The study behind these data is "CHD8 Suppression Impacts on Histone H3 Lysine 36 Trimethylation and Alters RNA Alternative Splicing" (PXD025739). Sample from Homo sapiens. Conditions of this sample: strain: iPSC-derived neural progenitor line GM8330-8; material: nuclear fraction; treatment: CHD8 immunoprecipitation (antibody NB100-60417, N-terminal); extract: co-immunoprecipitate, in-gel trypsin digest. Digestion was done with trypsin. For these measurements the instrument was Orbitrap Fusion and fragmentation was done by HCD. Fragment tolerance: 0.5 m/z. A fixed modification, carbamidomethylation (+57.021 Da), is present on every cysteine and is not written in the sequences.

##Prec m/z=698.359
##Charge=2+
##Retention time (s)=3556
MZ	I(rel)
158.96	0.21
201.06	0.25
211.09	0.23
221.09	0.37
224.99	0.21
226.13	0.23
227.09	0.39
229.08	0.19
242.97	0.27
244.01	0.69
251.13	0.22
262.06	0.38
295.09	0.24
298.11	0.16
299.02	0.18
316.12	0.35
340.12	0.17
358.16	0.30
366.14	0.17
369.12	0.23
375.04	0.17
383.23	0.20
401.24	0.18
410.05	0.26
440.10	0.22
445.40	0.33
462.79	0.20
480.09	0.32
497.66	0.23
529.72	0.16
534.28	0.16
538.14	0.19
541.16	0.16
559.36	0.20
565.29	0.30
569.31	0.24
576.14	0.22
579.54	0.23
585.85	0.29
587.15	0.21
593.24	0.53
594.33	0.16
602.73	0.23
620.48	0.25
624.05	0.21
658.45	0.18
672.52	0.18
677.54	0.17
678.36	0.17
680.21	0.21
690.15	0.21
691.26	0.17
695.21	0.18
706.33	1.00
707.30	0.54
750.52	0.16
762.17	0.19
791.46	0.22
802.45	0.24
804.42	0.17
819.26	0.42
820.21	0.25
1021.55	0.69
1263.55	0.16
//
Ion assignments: y2 = 262.06; y3 = 375.04; b2 = 251.13; b3 = 366.14; b4 = 480.09; b5 = 593.24; b6 = 706.33; b9 = 1021.55; b11 = 1263.55; y2-H2O = 244.01; y3-NH3 = 358.16; b5-NH3 = 576.14; b7-NH3 = 802.45; a5 = 565.29; a6 = 678.36; a7 = 791.46; b5 isotope = 594.33; b6 isotope = 707.30
Putative IDs:
1. LHDNLIISDLEN: 0.99
Mods: none; Chemical formula: C60H98N16O22; From protein: Cytospin-A (SPECC1L, Q69YQ0); Specificity: one end was not made by the enzyme; Order not shown by the fragments: L1-H2, I7-D9